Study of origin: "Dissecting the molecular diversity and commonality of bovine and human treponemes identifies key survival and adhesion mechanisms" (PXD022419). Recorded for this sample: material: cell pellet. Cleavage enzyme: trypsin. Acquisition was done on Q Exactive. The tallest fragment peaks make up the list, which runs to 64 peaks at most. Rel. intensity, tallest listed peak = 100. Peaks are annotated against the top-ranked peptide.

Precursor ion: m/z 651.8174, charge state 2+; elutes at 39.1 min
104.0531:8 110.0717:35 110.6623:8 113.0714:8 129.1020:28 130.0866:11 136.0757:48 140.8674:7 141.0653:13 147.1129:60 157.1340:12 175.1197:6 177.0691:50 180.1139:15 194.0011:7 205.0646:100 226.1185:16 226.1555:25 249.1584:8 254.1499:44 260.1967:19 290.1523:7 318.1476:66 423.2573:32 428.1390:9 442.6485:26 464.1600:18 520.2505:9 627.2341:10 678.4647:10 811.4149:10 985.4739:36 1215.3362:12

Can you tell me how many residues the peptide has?
Residues: 12.

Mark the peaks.
- 147.1129: y1
- 260.1967: y2
- 423.2573: y3
- 811.4149: y7
- 985.4739: y9
- 205.0646: b2
- 318.1476: b3
- 129.1020: y1-H2O
- 130.0866: y1-NH3
- 141.0653: b2-CH4SO
- 254.1499: b3-CH4SO
- 177.0691: a2
- 290.1523: a3
- 104.0531: immonium M
- 136.0757: immonium Y

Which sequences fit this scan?
M[+15.9949]GLSSSSDVYLK
Certainty: very strong

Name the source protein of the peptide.
Ion-translocating oxidoreductase complex subunit D (rnfD, A0AA87NS47, Treponema medium), residues 182 to 193.

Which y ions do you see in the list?
y1, y2, y3, y7 and y9.

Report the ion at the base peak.
m/z: 205.0646 | Ion: b2 | Description: the first 2 residues (MG), charge 1+

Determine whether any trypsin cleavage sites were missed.
No site was missed.